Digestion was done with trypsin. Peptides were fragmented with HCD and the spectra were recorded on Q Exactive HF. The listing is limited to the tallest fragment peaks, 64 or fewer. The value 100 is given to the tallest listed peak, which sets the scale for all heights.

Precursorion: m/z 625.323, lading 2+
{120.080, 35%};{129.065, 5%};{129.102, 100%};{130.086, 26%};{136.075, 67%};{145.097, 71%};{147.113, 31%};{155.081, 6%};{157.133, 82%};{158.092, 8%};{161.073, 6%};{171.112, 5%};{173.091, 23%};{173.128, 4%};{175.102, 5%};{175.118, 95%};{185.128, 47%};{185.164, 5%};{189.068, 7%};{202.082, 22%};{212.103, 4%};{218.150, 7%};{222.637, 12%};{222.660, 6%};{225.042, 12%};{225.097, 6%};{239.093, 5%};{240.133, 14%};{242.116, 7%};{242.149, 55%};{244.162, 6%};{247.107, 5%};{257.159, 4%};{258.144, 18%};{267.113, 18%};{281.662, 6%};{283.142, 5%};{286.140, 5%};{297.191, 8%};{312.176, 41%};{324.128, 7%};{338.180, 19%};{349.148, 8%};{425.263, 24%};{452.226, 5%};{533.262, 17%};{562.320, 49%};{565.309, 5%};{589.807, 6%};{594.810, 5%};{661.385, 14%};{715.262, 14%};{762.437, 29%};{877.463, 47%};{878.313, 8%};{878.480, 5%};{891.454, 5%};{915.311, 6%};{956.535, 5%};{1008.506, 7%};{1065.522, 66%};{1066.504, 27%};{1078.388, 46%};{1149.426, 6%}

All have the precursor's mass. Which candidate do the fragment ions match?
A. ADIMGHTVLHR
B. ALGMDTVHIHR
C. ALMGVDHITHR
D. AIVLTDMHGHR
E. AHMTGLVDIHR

ALGMDTVHIHR (B). Per candidate, the matched b and y ions number 5 for A, 13 for B, 7 for C, 6 for D and 4 for E.

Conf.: near certain
Peak annotations:
a2 157.133
y1-NH3 158.092
internal GM-CO 161.073
internal LG 171.112
y1 175.118
b2 185.128
internal GM 189.068
b3 242.149
y2 312.176
internal TVH 338.180
y3 425.263
y9(2+) 533.262
y4 562.320
y10(2+) 589.807
y5 661.385
y6 762.437
y7 877.463
y8 1008.506
y9 1065.522